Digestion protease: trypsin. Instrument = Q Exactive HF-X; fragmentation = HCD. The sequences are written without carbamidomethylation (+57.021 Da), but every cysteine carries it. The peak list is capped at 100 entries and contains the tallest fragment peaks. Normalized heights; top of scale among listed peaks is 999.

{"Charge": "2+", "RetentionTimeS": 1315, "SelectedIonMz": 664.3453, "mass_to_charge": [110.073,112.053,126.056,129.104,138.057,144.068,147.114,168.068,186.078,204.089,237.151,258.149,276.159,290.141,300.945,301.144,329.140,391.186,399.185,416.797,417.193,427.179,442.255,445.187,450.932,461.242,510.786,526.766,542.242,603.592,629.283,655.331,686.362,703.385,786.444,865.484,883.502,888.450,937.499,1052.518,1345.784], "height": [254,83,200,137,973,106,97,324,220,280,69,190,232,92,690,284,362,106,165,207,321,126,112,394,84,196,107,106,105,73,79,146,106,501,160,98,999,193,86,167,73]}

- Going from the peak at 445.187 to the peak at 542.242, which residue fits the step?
  gap=97.055; residue=proline (P); residue mass=97.053

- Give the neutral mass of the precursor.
  1326.676 Da, obtained as 2 × (m/z − 1.00728).

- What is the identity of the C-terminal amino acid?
  Residue: lysine (K).

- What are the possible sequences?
  #1 YGSHPPAVKDEK 0.99

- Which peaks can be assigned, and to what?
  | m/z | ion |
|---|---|
| 883.502 | y8 |
| 445.187 | b4 |
| 417.193 | a4 |
| 110.073 | immonium H |
| 276.159 | y2 |
| 258.149 | y2-H2O |
| 1052.518 | b10 |
| 786.444 | y7 |
| 655.331 | precursor-H2O++ |
| 129.104 | y1-H2O |
| 427.179 | b4-H2O |
| 442.255 | y8++ |
| 510.786 | y9++ |
| 391.186 | y3 |
| 526.766 | b10++ |
| 542.242 | b5 |
| 865.484 | y8-H2O |
| 147.114 | y1 |
| 937.499 | b9 |